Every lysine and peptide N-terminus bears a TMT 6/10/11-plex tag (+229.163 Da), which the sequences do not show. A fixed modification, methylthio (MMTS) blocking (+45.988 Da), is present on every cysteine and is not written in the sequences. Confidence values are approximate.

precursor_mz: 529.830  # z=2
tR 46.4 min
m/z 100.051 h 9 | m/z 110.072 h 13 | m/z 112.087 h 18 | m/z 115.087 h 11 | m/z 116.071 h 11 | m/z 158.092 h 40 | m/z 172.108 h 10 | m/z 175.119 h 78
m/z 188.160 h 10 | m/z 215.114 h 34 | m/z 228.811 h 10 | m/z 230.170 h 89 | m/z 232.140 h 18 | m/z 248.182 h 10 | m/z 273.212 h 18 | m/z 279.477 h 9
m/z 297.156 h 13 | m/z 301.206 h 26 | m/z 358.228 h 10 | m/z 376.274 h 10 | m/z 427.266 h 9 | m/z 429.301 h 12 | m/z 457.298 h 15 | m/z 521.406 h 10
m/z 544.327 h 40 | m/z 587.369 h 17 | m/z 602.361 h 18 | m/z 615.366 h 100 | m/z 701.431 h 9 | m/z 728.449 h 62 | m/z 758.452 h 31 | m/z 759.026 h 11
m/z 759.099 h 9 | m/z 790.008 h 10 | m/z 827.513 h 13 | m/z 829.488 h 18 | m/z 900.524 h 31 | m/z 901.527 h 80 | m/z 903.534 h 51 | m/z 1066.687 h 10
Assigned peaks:
175.12: y1
232.14: y2
602.36: y6
701.43: y7
758.45: y8
301.21: b1
358.23: b2
457.30: b3
544.33: b4
615.37: b5
728.45: b6
827.51: b7
158.09: y1-NH3
215.11: y2-NH3
427.27: y4-NH3
273.21: a1
429.30: a3
587.37: a5
112.09: imm. R-NH3
230.17: whole tag
Peptide: AGVSALVGR (prob. 0.99)
Formula: C43[13C]4H84N13[15N]O13
Calculated monoisotopic mass: 1057.6447 Da
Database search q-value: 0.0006
Protein: Cullin-4A (CUL4A, G1SXJ6)
Taxon: Oryctolagus cuniculus
Observed mass: 1057.645 Da
Residues whose order the peaks leave open: none

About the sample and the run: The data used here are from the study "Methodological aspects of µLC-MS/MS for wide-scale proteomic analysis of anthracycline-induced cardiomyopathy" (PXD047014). The sample was obtained from Oryctolagus cuniculus. Sample details: strain: New Zealand White; material: left ventricular myocardium; tmt channels: daunorubicin-treated and saline control, 3 animals each. For digestion, trypsin was used. These are HCD spectra acquired on Q Exactive.